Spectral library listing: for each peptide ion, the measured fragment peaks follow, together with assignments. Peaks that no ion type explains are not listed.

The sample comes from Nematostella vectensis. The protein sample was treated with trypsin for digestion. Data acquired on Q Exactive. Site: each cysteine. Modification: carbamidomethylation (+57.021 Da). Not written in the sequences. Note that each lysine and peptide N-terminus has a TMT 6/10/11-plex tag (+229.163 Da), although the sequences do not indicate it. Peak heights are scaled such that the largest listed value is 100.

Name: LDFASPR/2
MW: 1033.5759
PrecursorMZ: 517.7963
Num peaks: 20
112.0868 20 immonium R-NH3
120.0805 93 immonium F
158.0918 21 y1-NH3
175.1183 57 y1
230.1693 100 whole tag
255.1441 81 y2-NH3
272.1705 21 y2
315.2579 31 a1
342.1757 17 y3-NH3
343.2529 87 b1
430.2374 18 y4
458.2792 90 b2
508.7889 15 precursor-H2O++
577.3075 95 y5
605.3470 46 b3
676.3841 55 b4
692.3332 26 y6
735.4204 19 a5
745.4044 20 b5-H2O
763.4151 49 b5
P(correct): 99%

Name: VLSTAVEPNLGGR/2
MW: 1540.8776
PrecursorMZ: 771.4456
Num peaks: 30
112.0868 8 immonium R-NH3
158.0918 9 y1-NH3
175.1183 22 y1
212.1021 19 int PN
230.1693 100 whole tag
272.1343 6 y3-NH3
289.1606 7 y3
301.2423 52 a1
325.1855 8 int PNL
329.2372 81 b1
402.2443 6 y4
414.3264 6 a2
442.3210 34 b2
499.2607 6 y5-NH3
529.3525 18 b3
596.3129 16 y6-NH3
612.3888 6 b4-H2O
613.3393 90 y6
630.4000 14 b4
683.4271 6 b5-H2O
701.4366 38 b5
742.3802 9 y7
800.5041 30 b6
841.4483 12 y8
912.4859 17 y9
929.5469 59 b7
1013.5337 18 y10
1100.5649 43 y11
1140.6409 6 b9
1213.6495 64 y12
P(correct): 99%

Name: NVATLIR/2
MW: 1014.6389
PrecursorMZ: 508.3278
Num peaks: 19
112.0868 10 immonium R-NH3
158.0919 14 y1-NH3
175.1184 100 y1
230.1695 46 whole tag
271.1754 12 y2-NH3
344.2119 18 b1
415.2859 7 a2
443.2807 16 b2
499.8124 8 precursor-NH3++
514.3174 21 b3
573.3697 10 y5
587.3702 5 a4
597.3532 16 b4-H2O
615.3643 51 b4
672.4388 9 y6
700.4525 7 a5
710.4384 13 b5-H2O
728.4486 32 b5
841.5302 5 b6
P(correct): 99%

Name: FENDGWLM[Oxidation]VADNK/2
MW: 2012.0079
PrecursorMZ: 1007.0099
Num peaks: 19
120.0806 21 immonium F
230.1694 100 whole tag
349.2426 8 a1
376.2744 32 y1
377.2369 12 b1
490.3168 49 y2
506.2793 12 b2
605.3438 11 y3
676.3798 14 y4
735.3483 39 b4
775.4464 8 y5
792.3691 10 b5
858.4866 12 y6-CH4SO
950.4531 14 a6
971.5695 8 y7-CH4SO
975.0096 10 precursor-CH4SO++
978.4490 15 b6
1091.5306 10 b7
1214.6697 9 y9-CH4SO
P(correct): 99%

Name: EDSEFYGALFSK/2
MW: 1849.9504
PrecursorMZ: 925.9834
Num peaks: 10
136.0751 69 immonium Y
376.2744 100 y1
463.3060 50 y2
474.2381 85 b2
610.3737 52 y3
690.3115 56 b4
837.3772 50 b5
851.5157 61 y6
916.9720 50 precursor-H2O++
1377.7186 60 y10
P(correct): 99%

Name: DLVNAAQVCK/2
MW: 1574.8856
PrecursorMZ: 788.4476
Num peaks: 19
230.1693 100 whole tag
345.1961 46 b1
376.2744 35 y1
430.2848 15 a2
458.2795 39 b2
529.3536 9 a3
557.3474 28 b3
635.3726 21 y3
671.3905 26 b4
763.4295 17 y4
779.9330 20 precursor-NH3++
813.4638 19 b6
834.4669 21 y5
905.5051 12 y6
941.5217 23 b7
1019.5461 30 y7
1040.5919 14 b8
1118.6151 12 y8
1231.6969 10 y9
P(correct): 99%